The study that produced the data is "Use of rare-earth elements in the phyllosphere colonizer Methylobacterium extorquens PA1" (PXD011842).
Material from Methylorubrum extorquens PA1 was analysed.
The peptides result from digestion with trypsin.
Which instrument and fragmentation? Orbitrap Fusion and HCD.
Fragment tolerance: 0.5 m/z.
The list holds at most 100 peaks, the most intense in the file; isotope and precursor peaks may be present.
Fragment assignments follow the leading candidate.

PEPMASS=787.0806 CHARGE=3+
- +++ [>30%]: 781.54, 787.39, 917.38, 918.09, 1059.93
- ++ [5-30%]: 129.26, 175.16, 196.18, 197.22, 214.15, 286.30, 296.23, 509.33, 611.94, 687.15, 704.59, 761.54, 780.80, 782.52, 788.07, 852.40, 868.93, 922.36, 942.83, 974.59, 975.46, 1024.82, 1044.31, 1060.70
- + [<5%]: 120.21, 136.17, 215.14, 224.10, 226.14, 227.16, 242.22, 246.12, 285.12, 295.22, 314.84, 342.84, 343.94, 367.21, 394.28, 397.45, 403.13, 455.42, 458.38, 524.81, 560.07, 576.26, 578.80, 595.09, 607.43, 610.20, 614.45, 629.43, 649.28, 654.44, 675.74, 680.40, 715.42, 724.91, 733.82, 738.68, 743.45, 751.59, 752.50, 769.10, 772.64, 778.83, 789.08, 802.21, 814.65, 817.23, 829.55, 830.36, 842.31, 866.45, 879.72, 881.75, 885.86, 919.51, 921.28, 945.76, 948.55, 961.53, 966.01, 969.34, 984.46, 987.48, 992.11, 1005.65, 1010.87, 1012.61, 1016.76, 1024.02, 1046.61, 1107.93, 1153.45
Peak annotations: 175.16 [y1 +R], 403.13 [y3 +ID], 829.55 [y7], 917.38 [y16^2], 974.59 [y17^2 +D], 1059.93 [y19^2 +AV], 242.22 [b2 +QI], 296.23 [b3-NH3], 214.15 [a2], 136.17 [immonium Y]
Shortlist:
* QIAVDPYAENRDTGSLILIDR, probability 0.99
Mods: none
Calculated mass: 2358.2179 Da
Mass error: +0.9 ppm
Bond coverage: 6 of 20
Source protein: Sulfate adenylyltransferase subunit 1 (cysN, A9W4X1)
Protein positions: 399-419
Observed mass: 2358.220 Da
Order not fixed by the main ion series: Q1-I2, A3-V4, P6-G14, S15-L18, I19-D20